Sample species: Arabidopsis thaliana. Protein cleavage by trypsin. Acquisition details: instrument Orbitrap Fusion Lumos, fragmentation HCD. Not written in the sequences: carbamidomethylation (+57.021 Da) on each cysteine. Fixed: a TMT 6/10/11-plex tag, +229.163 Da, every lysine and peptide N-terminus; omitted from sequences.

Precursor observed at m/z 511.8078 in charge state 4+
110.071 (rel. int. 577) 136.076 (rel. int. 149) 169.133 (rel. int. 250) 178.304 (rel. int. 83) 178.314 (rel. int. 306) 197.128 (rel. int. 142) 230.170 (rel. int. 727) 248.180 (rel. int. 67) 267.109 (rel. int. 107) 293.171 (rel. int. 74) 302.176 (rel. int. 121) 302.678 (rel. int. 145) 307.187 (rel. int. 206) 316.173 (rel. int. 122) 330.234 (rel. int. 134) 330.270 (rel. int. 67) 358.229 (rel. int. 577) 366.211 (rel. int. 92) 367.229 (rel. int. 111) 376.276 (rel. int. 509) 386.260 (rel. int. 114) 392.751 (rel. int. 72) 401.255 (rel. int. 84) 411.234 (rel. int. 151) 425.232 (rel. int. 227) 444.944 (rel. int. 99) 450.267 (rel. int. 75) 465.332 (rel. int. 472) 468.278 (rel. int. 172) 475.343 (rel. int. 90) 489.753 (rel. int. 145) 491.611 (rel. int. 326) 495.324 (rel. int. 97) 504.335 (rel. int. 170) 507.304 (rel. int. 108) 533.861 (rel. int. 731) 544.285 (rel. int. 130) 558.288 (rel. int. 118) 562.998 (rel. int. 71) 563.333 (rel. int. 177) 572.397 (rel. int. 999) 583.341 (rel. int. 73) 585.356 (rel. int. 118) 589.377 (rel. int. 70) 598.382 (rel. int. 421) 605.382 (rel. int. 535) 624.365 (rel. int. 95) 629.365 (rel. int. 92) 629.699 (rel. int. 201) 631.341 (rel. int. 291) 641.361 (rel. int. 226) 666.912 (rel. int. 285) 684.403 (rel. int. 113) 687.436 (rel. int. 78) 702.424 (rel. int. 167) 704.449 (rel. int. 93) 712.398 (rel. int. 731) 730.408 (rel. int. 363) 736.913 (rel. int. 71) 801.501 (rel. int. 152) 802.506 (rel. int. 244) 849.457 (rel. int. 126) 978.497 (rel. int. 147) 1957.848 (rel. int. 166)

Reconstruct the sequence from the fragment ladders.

The neutral mass calculated from the precursor m/z 511.8078 and charge 4+ is 2043.202 Da.

y ladder (C-terminus first), start = water + proton (19.018):
y1 376.276: +357.258 = K(+229.16)
y2 475.343: +99.067 = V
y3 572.397: +97.054 = P
Step from the final y ion to the whole peptide (MH+): 1471.81 = an open gap

The b series is read from the N-terminus and starts from a proton (1.007):
b1 358.229: +357.222 = Q with the terminal +229.16
b3 641.361: +283.132 = a gap (could be P + W, in either order)
b4 712.398: +71.037 = A
b5 849.457: +137.059 = H
b6 978.497: +129.040 = E

Given the precursor mass, the b ion at 978.497 and the y ion at 572.397 break bonds that are 494.32 apart: a gap (could be H + K(+229.16), in either order)

The steps fix Q{283.132}AHE{494.32}PVK, where a mass stands for residues that they leave open.

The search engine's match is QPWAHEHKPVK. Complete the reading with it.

PW weighs 283.132, for the gap of 283.132.
HK[+229.1629] weighs 494.317, for the gap of 494.32.
Its calculated mass is 2043.199 Da, and the precursor gives 2043.202.

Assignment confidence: near certain, 99%
Peak identities: 376.276 -> y1, 475.343 -> y2, 572.397 -> y3, 465.332 -> y4++, 533.861 -> y5++, 598.382 -> y6++, 666.912 -> y7++, 444.944 -> y7+++, 702.424 -> y8++, 562.998 -> y10+++, 358.229 -> b1, 641.361 -> b3, 712.398 -> b4, 849.457 -> b5, 425.232 -> b5++, 978.497 -> b6, 489.753 -> b6++, 558.288 -> b7++, 736.913 -> b8++, 491.611 -> b8+++, 589.377 -> y6-H2O++, 330.234 -> a1, 684.403 -> a4, 507.304 -> p-H2O++++, 169.133 -> PV-CO internal, 197.128 -> PV internal, 267.109 -> HE internal, 495.324 -> HK internal, 624.365 -> EHK internal, 110.071 -> Imm-H, 230.170 -> tag ion
Probably mixed in: HTYVPVTQK, 3+, precursor 510.97. Ions: 468.278 -> b2, 504.335 -> y2, 605.382 -> y3, 631.341 -> b3, 704.449 -> y4, 730.408 -> b4, 801.501 -> y5